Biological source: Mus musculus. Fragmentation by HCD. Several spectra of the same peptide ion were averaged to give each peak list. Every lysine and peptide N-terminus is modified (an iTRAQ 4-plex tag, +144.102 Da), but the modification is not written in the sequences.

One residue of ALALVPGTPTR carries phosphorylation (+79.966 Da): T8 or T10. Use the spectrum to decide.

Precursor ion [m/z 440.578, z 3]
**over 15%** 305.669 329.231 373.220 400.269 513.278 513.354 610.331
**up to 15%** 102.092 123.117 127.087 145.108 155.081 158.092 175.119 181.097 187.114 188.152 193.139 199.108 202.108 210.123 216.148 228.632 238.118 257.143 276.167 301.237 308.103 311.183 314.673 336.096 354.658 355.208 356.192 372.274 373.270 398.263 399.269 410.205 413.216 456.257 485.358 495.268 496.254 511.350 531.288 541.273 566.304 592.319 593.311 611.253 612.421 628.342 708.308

The modification is on T8: ALALVPGT(+79.97)PTR. T8 accounts for y(3)(2+) at 187.114, y(2) at 276.167 and y(3) at 373.220, which T10 cannot do.

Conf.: 99%
Ions assigned: 127.09: internal PG-CO, 145.11: whole tag, 155.08: internal PG, 158.09: y(1)-NH3, 175.12: y(1), 181.10: internal PT-H2O, 187.11: y(3)(2+), 188.15: a(1), 199.11: internal PT, 216.15: b(1), 228.63: y(4)-H3PO4(2+), 257.14: y(5)-H3PO4(2+), 276.17: y(2), 301.24: a(2), 305.67: y(6)-H3PO4(2+), 329.23: b(2), 336.10: internal PGT(+79.97), 354.66: y(6)(2+), 355.21: y(3)-H2O, 356.19: y(3)-NH3, 372.27: a(3), 373.22: y(3), 400.27: b(3), 456.26: y(4)-H3PO4, 485.36: a(4), 496.25: y(9)(2+), 513.28: y(5)-H3PO4, 513.35: b(4), 610.33: y(6)-H3PO4, 611.25: y(5), 612.42: b(5), 708.31: y(6)